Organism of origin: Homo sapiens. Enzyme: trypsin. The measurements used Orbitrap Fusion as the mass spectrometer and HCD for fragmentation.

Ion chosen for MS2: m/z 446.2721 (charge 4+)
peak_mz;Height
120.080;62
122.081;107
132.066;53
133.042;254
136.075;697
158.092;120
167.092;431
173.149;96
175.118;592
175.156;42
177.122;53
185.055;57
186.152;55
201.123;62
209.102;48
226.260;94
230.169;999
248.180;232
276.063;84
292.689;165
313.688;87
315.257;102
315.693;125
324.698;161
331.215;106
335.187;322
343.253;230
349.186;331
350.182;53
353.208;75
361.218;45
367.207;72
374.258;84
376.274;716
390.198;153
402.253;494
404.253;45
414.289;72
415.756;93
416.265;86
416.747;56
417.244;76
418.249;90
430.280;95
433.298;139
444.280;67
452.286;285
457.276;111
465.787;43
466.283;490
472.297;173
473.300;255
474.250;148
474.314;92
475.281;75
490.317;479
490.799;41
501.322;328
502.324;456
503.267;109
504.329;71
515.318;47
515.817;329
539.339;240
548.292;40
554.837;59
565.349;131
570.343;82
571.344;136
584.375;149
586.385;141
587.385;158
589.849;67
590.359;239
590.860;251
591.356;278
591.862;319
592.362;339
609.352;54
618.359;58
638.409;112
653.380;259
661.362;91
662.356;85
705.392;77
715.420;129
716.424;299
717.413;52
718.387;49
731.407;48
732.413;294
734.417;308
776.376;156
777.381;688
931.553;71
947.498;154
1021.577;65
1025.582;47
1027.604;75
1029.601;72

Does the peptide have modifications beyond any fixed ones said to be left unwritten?
Yes; a TMT 6/10/11-plex tag on the N-terminus, a TMT 6/10/11-plex tag on K1 and a TMT 6/10/11-plex tag on K11.

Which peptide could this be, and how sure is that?
* (tmt)-K(tmt)EGGTVVYGGK(tmt) - very strong, 99%

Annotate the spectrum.
136.075 [Imm-Y], 230.169 [tag ion], 376.274 [y1], 415.756 [b4(2+)], 416.265 [y2-17], 433.298 [y2], 457.276 [b5-18(2+)], 466.283 [b5(2+)], 490.317 [y3], 515.817 [b6(2+)], 565.349 [b7(2+)], 653.380 [y4], 931.553 [b5]

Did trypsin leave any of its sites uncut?
1: after K1.